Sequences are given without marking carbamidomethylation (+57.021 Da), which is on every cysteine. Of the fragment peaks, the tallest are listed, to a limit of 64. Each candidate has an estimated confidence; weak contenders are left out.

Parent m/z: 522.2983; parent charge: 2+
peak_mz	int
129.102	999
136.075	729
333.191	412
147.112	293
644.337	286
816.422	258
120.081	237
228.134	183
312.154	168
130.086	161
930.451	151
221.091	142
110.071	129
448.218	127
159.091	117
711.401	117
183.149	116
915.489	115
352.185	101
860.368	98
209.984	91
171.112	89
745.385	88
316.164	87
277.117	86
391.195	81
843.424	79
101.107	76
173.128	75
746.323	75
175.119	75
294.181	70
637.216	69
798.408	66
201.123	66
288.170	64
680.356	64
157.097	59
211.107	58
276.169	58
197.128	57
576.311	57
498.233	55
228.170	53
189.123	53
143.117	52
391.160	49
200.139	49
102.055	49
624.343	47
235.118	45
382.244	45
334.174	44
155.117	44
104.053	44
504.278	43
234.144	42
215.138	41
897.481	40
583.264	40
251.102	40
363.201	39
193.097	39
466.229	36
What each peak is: a1 (101.107), y1-H2O (129.102), y1-NH3 (130.086), y1 (147.112), imm W (159.091), b2 (228.170), PVD internal (312.154), y2-NH3 (316.164), y2 (333.191), b4-H2O (382.244), y3 (448.218), PVDW internal (498.233), y5 (644.337), b7 (711.401), y6 (745.385), y7-H2O (798.408), y7 (816.422), b8 (897.481), y8 (915.489)
Assignment: KVATPVDWK (confidence 0.99)
Modifications: none | Chemical formula: C49H78N12O13 | Monoisotopic mass: 1042.5811 Da | Share of listed intensity explained: 47% | Backbone bonds with an ion: 7 of 8 | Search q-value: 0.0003 | Source protein: Peroxiredoxin-6-like (LOC116304834, A0A6P8IU89) | Location: 167-175 | Precursor neutral mass: 1042.582 Da | Order not shown by the fragments: P5-V6

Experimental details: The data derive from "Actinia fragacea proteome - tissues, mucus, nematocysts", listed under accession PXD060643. This one is from Actinia fragacea. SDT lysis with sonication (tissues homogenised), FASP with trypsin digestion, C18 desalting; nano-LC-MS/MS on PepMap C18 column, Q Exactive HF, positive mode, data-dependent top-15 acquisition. Protease for the digest: trypsin. For these measurements the instrument was Q Exactive HF and fragmentation was done by HCD.